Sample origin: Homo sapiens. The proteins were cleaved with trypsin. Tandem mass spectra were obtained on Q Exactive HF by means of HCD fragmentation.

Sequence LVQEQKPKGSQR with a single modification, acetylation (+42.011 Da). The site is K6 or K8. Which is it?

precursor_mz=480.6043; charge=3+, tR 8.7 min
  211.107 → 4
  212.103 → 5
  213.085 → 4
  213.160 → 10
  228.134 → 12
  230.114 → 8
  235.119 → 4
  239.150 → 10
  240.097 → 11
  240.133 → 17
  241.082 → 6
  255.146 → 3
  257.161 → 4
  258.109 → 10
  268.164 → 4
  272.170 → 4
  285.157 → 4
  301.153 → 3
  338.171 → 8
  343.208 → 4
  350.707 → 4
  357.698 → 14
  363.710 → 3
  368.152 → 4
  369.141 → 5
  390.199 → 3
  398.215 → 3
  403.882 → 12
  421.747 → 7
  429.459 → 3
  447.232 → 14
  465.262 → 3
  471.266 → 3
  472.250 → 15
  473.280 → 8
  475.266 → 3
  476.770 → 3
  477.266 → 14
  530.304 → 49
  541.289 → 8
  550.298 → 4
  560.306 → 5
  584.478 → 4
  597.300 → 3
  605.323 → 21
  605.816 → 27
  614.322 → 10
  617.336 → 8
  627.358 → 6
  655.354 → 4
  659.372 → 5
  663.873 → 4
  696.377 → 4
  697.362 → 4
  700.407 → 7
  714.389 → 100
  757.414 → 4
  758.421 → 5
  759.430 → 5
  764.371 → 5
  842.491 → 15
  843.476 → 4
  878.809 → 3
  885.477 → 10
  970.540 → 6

The residue carrying it is K8: LVQEQKPK[Acetyl]GSQR. Putting the modification on K8 matches y6++ at 357.698, y5 at 617.336 and y6 at 714.389; putting it on K6 does not.

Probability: 99%
Fragment matches:
- 213.160: b2
- 228.134: internal VQ
- 230.114: internal QE-CO
- 240.097: internal QE-H2O
- 257.161: internal QK
- 258.109: internal QE
- 268.164: internal PK[Acetyl]
- 357.698: y6++
- 363.710: b6++
- 421.747: y7++
- 447.232: y4
- 476.770: y8-H2O++
- 477.266: y8-NH3++
- 541.289: y9-H2O++
- 550.298: y9++
- 560.306: b10-H2O++
- 605.323: y10-H2O++
- 605.816: y10-NH3++
- 614.322: y10++
- 617.336: y5
- 655.354: y11-NH3++
- 696.377: y6-H2O
- 697.362: y6-NH3
- 714.389: y6
- 842.491: y7
- 970.540: y8